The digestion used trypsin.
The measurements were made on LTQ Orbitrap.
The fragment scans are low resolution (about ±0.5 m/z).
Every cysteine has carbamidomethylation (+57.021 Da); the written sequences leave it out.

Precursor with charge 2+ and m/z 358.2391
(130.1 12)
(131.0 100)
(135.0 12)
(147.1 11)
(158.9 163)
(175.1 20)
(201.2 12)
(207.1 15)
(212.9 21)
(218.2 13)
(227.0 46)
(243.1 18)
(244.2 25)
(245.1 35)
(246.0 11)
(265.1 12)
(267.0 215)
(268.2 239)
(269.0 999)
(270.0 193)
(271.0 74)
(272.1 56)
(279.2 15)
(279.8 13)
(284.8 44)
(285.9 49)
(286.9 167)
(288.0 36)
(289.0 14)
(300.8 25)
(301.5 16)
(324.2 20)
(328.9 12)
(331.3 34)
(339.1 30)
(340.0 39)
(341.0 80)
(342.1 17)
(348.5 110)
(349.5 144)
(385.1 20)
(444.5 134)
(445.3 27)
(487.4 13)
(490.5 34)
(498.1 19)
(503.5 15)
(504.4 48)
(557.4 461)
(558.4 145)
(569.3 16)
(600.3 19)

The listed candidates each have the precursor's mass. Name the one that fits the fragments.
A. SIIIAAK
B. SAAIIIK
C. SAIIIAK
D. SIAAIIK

(C)
Number of matched b and y ions: 6 for A, 5 for B, 11 for C and 5 for D.

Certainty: probable, 95%
Fragment assignments:
m/z 131.0: a2
m/z 158.9: b2
m/z 244.2: a3
m/z 331.3: y3
m/z 349.5: precursor-18^2
m/z 444.5: y4
m/z 445.3: y4 iso1
m/z 557.4: y5
m/z 558.4: y5 iso1